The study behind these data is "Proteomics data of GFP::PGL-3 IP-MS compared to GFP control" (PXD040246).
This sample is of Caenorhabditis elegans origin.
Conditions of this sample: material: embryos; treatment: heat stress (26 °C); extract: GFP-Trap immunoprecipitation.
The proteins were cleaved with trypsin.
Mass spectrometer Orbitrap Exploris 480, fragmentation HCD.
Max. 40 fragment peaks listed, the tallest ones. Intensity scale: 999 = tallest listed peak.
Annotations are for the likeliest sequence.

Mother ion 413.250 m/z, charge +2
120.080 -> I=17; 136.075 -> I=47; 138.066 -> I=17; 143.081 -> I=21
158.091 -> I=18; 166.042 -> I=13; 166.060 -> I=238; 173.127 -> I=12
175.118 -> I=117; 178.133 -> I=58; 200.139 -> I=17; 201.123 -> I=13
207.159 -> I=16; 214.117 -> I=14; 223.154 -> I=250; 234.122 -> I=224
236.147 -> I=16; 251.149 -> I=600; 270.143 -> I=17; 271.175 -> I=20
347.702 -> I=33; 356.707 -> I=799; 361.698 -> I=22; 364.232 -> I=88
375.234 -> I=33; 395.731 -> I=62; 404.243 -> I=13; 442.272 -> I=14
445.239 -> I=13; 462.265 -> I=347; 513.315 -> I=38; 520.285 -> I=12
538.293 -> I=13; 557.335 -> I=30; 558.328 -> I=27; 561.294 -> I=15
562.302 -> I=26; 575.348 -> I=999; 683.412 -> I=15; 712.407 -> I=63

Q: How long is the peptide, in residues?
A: 7 amino acid residues.

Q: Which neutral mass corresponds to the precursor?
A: Multiplying (m/z − 1.00728) by 2 gives a neutral mass of 824.485 Da.

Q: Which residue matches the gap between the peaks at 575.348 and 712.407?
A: Peak-to-peak difference 137.059; matches histidine (H), residue mass 137.059.

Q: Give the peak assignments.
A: {"y1": 175.12, "y3": 375.23, "y4": 462.27, "y5": 575.35, "y6": 712.41, "y6++": 356.71, "b2": 251.15, "b3": 364.23, "b5": 538.29, "y1-NH3": 158.09, "y2-NH3": 271.18, "y4-NH3": 445.24, "y5-H2O": 557.34, "y6-H2O++": 347.70, "b5-H2O": 520.29, "a2": 223.15, "p-H2O++": 404.24, "LS-CO internal": 173.13, "LS internal": 201.12}

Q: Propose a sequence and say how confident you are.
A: LHLSSIR [99%]

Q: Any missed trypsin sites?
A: There are none.